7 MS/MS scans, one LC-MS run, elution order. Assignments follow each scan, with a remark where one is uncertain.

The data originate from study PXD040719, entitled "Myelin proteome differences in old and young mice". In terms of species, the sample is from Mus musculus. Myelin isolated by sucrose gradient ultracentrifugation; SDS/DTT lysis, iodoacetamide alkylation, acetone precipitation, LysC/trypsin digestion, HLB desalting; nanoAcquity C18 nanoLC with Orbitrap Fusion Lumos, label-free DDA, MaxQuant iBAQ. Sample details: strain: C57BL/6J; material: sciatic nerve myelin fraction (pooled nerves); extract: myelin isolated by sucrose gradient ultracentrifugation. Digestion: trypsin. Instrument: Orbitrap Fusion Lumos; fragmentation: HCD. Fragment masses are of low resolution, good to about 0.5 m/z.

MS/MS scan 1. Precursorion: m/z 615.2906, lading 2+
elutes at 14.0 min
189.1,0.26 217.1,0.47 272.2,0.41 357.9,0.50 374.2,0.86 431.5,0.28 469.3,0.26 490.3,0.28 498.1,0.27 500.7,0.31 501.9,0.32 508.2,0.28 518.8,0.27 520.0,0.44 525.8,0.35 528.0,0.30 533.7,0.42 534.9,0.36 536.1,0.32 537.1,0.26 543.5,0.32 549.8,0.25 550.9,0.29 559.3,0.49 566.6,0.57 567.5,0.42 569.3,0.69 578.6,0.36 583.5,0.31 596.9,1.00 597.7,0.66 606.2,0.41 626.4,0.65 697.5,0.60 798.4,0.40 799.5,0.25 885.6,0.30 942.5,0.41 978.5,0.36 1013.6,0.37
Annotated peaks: y2 at 272.2; y5 at 569.3; y6 at 626.4; y7 at 697.5; y8 at 798.4; y9 at 885.6; y10 at 942.5; y11 at 1013.6; b2 at 217.1; a2 at 189.1; precursor-H2O 2+ at 606.2; y8 13C at 799.5
Top candidate: SEAGSTAGPAEPR
Confidence: 99%
Elemental formula: C49H80N16O21; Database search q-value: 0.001; Measured neutral mass: 1228.567 Da; Order not shown by the fragments: S1-E2, P9-E11, P12-R13

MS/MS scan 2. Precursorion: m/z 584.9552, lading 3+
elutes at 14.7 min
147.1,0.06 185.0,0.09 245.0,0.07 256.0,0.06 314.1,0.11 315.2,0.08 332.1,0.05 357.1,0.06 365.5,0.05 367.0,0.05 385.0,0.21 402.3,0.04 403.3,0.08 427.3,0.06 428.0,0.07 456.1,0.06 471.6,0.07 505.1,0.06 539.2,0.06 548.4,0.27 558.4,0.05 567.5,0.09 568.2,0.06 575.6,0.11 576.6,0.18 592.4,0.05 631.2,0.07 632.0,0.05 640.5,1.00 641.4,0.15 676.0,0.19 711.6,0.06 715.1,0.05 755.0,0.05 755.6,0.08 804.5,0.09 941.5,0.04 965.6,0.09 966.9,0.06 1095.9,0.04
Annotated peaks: y1 at 147.1; y4 at 402.3; y9 at 941.5; y9 2+ at 471.6; y11 2+ at 548.4; y13 2+ at 640.5; y14 2+ at 676.0; y16 2+ at 755.0; b2 at 245.0; b3 at 332.1; b4 at 403.3; b3-H2O at 314.1
Top candidate: EN[+0.9840]SAAPSPGRPQSASPAK
Confidence: 98%
Elemental formula: C72H117N23O28; Measured neutral mass: 1751.844 Da; Order not shown by the fragments: E1-N2, P6-S7, P8-G9, R10-A14, S15-A17

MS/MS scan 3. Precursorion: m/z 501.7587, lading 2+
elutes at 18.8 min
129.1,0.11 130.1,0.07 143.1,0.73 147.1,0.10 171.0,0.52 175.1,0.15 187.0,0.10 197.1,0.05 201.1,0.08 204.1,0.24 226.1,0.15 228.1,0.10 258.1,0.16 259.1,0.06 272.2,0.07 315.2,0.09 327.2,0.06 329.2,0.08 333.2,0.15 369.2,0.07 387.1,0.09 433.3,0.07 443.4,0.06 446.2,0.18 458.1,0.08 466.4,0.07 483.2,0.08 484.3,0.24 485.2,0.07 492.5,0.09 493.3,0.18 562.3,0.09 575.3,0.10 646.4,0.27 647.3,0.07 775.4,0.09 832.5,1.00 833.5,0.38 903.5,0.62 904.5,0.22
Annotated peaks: y1 at 147.1; y2 at 204.1; y3 at 333.2; y4 at 446.2; y5 at 575.3; y6 at 646.4; y7 at 775.4; y8 at 832.5; y9 at 903.5; b2 at 171.0; b3 at 228.1; y1-H2O at 129.1; y2-NH3 at 187.0; y3-H2O at 315.2; y9-H2O 2+ at 443.4; a2 at 143.1; a4 at 329.2; y6 13C at 647.3; y8 13C at 833.5; y9 13C at 904.5
Top candidate: VAGEAELEGK
Confidence: 99%
Elemental formula: C42H71N11O17; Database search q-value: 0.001; Measured neutral mass: 1001.503 Da; Order not shown by the fragments: none

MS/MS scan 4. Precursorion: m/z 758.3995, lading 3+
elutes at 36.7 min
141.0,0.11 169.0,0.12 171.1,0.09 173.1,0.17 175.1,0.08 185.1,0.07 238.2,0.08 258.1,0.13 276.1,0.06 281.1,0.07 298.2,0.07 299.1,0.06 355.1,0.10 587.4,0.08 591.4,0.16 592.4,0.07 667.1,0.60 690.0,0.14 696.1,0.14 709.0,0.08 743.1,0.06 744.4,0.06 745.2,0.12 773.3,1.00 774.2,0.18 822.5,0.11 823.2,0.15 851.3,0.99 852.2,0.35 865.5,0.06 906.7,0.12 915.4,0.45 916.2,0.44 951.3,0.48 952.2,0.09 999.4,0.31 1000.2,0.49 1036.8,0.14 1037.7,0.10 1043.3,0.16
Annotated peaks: y1 at 175.1; y5 at 591.4; y13 2+ at 709.0; y14 2+ at 744.4; y15 2+ at 773.3; y16 2+ at 822.5; y17 2+ at 851.3; y18 2+ at 915.4; y19 2+ at 951.3; y20 2+ at 999.4; y20 3+ at 667.1; y21 2+ at 1043.3; y21 3+ at 696.1; b3 at 276.1; y18-H2O 2+ at 906.7; b2-H2O at 171.1; b3-H2O at 258.1; b4-H2O at 355.1
Top candidate: TSSPAQ[+0.9840]GVGASVSALRPDLGFVR
Confidence: 55%
Measured neutral mass: 2272.177 Da

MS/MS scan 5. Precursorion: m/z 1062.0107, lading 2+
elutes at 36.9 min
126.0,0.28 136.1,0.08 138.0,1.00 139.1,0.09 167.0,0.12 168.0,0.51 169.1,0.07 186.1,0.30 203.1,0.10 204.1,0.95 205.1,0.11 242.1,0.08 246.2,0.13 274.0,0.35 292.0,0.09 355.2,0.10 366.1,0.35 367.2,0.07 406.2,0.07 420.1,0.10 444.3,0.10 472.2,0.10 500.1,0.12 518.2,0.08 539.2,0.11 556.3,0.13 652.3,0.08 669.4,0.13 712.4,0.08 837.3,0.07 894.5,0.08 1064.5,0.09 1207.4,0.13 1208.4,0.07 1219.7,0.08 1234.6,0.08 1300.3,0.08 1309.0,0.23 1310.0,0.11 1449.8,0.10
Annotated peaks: y2 at 203.1; b3 at 242.1; b6 at 556.3; b7 at 669.4; b12 at 1219.7; b14 at 1449.8; b6-NH3 at 539.2; b7-NH3 at 652.3; b9-NH3 at 837.3; Imm-Y at 136.1
Top candidate: VAAENAIGQSDYTEIGDSVLA
Confidence: 90%
Elemental formula: C90H143N23O36; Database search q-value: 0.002; Measured neutral mass: 2122.007 Da; Order not shown by the fragments: V1-A3, E4-A6, G8-Y12, T13-E14, I15-V19, L20-A21

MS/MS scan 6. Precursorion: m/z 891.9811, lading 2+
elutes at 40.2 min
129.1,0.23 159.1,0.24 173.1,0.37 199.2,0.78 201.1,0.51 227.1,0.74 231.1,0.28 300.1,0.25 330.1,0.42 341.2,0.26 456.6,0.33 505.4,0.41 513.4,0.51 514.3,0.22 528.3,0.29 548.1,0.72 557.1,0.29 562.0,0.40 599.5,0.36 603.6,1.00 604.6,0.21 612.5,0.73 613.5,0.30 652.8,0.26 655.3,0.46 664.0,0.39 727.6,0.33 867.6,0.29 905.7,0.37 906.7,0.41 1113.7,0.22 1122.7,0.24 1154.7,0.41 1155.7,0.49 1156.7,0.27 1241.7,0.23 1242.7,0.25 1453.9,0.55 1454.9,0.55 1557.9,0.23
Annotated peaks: y2 at 231.1; y10 at 1113.7; y11 at 1242.7; y14 at 1453.9; y14 2+ at 727.6; b2 at 227.1; b3 at 330.1; b12 at 1241.7; a2 at 199.2; a6 at 513.4; y14 13C at 1454.9
Top candidate: ILCPGGEGFRPNPITVI
Confidence: 85%
Elemental formula: C81H131N21O22S; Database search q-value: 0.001; Measured neutral mass: 1781.948 Da; Order not shown by the fragments: P4-G6, G8-N12, P13-T15, V16-I17

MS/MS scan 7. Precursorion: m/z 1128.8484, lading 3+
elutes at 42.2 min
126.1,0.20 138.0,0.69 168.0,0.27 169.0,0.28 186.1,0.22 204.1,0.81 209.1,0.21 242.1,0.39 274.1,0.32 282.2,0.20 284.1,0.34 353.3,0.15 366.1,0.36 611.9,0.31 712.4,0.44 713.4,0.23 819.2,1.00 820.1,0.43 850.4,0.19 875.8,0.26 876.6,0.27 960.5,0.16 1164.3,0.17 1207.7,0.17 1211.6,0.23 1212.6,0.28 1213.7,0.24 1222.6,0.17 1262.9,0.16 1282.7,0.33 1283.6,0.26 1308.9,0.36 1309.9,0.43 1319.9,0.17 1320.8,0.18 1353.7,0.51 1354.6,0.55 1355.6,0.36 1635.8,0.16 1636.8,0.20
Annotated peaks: y7 at 850.4; y10 at 1211.6; y11 at 1282.7; b2 at 209.1; b11 at 1222.6; b11 2+ at 611.9; b15 at 1636.8; b15 2+ at 819.2; b16 2+ at 875.8; a3 at 284.1; a7 at 712.4; y12 or b12 at 1353.7; y11 13C at 1283.6
Top candidate: AHCLSEVEHDTMPADLPAIAADFVEDQEVCK via the M+1 peak
Confidence: 85%
Elemental formula: C144H223N37O51S3; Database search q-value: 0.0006; Measured neutral mass: 3383.523 Da (M+1 peak); Order not shown by the fragments: A1-H2, C3-T11, M12-D15, P17-A20, D22-V24, E25-K31